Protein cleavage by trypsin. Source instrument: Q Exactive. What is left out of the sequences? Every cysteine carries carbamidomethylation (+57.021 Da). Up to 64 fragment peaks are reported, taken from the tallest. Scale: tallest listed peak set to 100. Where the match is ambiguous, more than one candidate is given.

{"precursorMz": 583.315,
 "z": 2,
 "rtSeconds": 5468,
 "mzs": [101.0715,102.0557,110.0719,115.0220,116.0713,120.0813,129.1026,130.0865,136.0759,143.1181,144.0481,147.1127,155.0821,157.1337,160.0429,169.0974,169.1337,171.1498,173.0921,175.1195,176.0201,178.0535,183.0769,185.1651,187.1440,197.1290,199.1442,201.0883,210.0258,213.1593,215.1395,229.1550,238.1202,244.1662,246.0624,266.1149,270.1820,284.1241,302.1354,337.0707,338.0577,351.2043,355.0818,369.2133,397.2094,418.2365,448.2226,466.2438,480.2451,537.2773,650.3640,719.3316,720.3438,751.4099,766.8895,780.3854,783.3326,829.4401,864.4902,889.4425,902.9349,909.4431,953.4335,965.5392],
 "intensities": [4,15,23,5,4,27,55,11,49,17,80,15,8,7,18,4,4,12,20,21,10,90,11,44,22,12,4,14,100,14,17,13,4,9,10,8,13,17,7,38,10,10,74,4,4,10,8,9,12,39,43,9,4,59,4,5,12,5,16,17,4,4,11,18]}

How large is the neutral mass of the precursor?
It comes to 1164.615 Da, via (m/z − 1.00728) × 2.

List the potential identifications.
EATLTIAQYR [almost certain]

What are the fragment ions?
* 751.4099 = y6
* 136.0759 = immonium Y
* 650.3640 = y5
* 537.2773 = y4
* 175.1195 = y1
* 173.0921 = a2
* 965.5392 = y8
* 284.1241 = b3-18
* 864.4902 = y7
* 102.0557 = a1
* 201.0883 = b2
* 183.0769 = b2-18
* 466.2438 = y3
* 302.1354 = b3
* 397.2094 = b4-18
* 101.0715 = immonium Q

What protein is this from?
Acyl-CoA dehydrogenase family member 11 (ACAD11, Q709F0, Homo sapiens), residues 41 to 50.